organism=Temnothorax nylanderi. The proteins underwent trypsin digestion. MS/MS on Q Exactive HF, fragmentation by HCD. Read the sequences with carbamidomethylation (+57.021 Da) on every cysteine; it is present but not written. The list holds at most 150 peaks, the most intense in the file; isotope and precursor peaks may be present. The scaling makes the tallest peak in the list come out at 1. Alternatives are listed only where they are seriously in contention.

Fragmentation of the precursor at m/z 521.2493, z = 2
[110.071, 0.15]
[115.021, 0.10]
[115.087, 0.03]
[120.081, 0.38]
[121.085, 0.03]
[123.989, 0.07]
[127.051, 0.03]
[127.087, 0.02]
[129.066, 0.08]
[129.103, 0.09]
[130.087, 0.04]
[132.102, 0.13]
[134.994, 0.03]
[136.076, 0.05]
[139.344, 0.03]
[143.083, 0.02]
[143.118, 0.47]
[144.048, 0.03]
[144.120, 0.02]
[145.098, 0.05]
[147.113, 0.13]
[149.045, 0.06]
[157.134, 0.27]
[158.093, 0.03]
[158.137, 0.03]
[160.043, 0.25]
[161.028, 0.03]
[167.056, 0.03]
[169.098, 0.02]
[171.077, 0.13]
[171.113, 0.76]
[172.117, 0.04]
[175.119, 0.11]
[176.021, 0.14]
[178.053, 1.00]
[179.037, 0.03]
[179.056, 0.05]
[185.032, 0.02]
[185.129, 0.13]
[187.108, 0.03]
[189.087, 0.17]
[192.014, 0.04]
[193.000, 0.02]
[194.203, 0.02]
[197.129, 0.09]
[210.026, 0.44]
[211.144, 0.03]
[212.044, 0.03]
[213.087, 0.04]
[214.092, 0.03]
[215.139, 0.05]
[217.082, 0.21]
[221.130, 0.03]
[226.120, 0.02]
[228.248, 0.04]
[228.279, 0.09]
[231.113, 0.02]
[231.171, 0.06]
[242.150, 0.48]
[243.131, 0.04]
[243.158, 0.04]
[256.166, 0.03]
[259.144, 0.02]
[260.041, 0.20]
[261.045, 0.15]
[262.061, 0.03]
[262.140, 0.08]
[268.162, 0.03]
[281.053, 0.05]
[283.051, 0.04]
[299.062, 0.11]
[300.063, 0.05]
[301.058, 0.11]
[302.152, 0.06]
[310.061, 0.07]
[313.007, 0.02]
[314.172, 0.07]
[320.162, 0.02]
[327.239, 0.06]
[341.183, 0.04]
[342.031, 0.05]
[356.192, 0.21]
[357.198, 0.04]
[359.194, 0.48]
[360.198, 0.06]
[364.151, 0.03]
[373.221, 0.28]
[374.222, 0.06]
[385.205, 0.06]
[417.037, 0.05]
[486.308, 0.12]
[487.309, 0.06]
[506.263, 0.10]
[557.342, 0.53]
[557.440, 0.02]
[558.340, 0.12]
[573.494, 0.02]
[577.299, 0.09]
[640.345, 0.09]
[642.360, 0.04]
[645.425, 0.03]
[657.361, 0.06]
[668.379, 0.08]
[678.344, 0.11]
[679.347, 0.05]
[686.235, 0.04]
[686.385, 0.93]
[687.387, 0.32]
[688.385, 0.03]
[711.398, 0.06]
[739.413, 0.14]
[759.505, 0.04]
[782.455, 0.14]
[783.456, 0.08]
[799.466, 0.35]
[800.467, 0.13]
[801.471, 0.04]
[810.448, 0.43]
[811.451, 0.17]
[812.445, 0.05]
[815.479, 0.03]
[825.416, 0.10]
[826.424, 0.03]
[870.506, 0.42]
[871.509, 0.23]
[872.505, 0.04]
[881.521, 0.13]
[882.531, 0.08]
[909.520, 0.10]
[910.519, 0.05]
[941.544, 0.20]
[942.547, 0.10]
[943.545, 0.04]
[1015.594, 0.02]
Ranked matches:
1. TDFTAFPDK - 90%
Molecular formula: C48H68N10O16
Theoretical neutral mass: 1040.4815 Da
Precursor mass error: +2.5 ppm
Share of listed intensity explained: 14%
Precursor neutral mass: 1040.484 Da
Order not shown by the fragments: T1-D2
Assignments: 359.19 y(3), 120.08 imm. F, 217.08 b(2), 189.09 a(2), 147.11 y(1), 678.34 y(6), 825.42 y(7), 506.26 y(4), 577.30 y(5), 129.10 y(1)-H2O, 262.14 y(2), 360.20 y(3) isotope, 679.35 y(6) isotope, 130.09 y(1)-NH3, 341.18 y(3)-H2O, 826.42 y(7) isotope, 121.09 imm. F isotope, 364.15 b(3)
Probable co-eluting peptide: VAAIEALPTR (2+), giving 171.11 b(2), 175.12 y(1), 242.15 b(3), 373.22 y(3), 486.31 y(4), 557.34 y(5), 686.39 y(6), 799.47 y(7), 870.51 y(8), 941.54 y(9)